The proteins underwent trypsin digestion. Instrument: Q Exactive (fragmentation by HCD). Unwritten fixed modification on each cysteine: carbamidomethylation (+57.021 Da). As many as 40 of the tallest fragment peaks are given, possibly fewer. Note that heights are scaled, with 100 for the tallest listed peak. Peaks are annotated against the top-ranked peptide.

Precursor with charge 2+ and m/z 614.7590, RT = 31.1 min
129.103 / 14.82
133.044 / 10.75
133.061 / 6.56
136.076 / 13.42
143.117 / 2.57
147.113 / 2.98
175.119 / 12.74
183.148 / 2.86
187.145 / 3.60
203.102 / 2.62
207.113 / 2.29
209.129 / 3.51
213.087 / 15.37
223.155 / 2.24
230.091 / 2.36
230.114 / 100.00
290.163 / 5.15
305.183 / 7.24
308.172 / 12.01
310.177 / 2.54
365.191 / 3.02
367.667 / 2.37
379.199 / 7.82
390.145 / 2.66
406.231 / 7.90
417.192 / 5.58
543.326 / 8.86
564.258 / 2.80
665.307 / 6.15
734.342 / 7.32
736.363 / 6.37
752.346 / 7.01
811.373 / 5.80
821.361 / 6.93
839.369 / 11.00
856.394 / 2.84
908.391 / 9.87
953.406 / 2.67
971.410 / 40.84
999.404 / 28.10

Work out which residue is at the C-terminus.
Residue: asparagine (N).

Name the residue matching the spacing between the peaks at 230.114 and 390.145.
The gap is 160.031, which matches cysteine (C) with carbamidomethylation, residue mass 160.031.

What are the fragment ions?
{"133.061": "y1 +N", "230.114": "y2 +P", "390.145": "y3 +C", "417.192": "b3 +RME", "564.258": "b4 +F", "665.307": "b5 +T", "752.346": "b6 +S", "839.369": "b7 +S", "999.404": "b8 +C", "213.087": "y2-NH3", "367.667": "b6-H2O^2", "821.361": "b7-H2O", "811.373": "a7", "971.410": "a8", "133.044": "immonium C(cam)"}

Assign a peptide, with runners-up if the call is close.
RMEFTSSCPN (99%)